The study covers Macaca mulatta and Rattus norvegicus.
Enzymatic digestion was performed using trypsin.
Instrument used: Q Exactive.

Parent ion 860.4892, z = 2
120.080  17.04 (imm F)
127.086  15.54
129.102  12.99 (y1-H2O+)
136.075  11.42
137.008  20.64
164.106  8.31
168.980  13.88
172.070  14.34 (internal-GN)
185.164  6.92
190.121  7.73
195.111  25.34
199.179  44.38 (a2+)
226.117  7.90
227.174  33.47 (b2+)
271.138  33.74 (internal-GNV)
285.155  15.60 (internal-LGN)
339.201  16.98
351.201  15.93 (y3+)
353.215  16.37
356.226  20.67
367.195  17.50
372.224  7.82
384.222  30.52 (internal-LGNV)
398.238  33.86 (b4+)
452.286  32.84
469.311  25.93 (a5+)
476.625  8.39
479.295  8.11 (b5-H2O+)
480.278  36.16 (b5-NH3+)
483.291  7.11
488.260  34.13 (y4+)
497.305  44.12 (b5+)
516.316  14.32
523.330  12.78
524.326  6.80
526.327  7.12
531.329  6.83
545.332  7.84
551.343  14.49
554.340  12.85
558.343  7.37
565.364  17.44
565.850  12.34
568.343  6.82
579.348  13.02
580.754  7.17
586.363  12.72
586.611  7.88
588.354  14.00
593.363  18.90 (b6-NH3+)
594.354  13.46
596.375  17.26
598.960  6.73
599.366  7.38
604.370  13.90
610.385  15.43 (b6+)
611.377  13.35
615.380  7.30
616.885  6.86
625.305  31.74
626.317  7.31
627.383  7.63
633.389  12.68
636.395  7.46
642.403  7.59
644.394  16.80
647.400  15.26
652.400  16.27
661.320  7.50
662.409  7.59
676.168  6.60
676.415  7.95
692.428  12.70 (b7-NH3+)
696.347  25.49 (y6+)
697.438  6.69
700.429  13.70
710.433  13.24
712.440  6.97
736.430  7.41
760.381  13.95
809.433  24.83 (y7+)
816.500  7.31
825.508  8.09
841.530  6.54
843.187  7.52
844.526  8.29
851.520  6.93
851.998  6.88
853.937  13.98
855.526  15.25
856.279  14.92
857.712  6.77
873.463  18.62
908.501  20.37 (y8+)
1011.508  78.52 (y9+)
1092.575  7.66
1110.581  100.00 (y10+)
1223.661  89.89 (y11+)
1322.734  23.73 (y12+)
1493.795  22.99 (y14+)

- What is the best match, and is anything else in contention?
  LLGNVLVCVLAHHFGK (prob. 99%)